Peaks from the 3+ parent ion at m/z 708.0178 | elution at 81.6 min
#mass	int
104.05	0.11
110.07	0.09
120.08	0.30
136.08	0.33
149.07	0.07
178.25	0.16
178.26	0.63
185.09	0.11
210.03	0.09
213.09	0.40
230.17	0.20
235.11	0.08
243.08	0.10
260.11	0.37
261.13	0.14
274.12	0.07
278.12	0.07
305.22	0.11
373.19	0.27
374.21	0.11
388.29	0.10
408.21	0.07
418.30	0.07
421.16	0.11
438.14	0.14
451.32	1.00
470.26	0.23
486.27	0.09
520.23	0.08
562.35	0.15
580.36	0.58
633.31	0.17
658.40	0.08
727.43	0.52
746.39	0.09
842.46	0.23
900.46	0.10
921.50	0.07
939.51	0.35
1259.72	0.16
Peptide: MQLIM[Oxidation]LC[Carbamidomethyl]YNPDFEK[TMTpro], 0.99
Formula: C88[13C]7H149N19[15N]2O27S3; Share of listed intensity explained: 76%; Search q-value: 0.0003; From protein: Glutathione S-transferase Mu 1 (Gstm1, P10649); Position in protein: 109-122; Precursor neutral mass: 2121.032 Da; Order not fixed by the main ion series: M1-Q2, C7-N9
Peak annotations:
451.32	y1
580.36	y2
727.43	y3
842.46	y4
939.51	y5
470.26	y5++
260.11	b2
373.19	b3
486.27	b4
633.31	b5
746.39	b6
562.35	y2-H2O
921.50	y5-H2O
243.08	b2-NH3
185.09	internal PD-CO
213.09	internal PD
261.13	internal IM[Oxidation]
274.12	internal LC[Carbamidomethyl]
278.12	internal YN
374.21	internal LIM[Oxidation]
421.16	internal M[Oxidation]LC[Carbamidomethyl]
438.14	internal C[Carbamidomethyl]YN
104.05	Imm-M
120.08	Imm-F
136.08	Imm-Y
305.22	cleaved tag

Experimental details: The biological source of the sample is Mus musculus. The sample: material: heart. Peptides were produced with trypsin as the protease. Mass spectrometer: Orbitrap Fusion Lumos. Fragmentation method: HCD.